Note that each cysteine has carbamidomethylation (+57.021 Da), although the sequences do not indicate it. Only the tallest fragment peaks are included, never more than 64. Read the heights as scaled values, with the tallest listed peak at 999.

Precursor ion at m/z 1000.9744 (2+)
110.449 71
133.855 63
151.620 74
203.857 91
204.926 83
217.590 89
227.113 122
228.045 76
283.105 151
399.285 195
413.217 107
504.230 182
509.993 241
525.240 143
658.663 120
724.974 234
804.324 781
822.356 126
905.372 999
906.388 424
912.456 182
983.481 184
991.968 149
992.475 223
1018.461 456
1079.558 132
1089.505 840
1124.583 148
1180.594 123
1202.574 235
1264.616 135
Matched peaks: 227.113: y2, 504.230: y4, 804.324: y8, 905.372: y9, 1018.461: y10, 1089.505: y11, 1202.574: y12, 413.217: b5, 912.456: b9, 983.481: b10, 283.105: b4-NH3, 525.240: b6-NH3, 1079.558: b11-NH3, 1180.594: b12-NH3, 991.968: parent-H2O++, 992.475: parent-NH3++
Proposed peptide: GNGALEEQLALTGDGAYNAH
How sure: fairly high
Calculated mass: 1999.9235 Da; Precursor error: +5.3 ppm; Explained intensity: 70%; Bond coverage: 8 of 19; Protein: Integrin alpha-9 (ITGA9, Q13797); Organism: Homo sapiens; Precursor neutral mass: 1999.934 Da; Order not fixed by the main ion series: G1-L5, E6-Q8, G13-A16, Y17-N18, A19-H20

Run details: The sample under study is from Homo sapiens. The spectra were recorded with HCD fragmentation.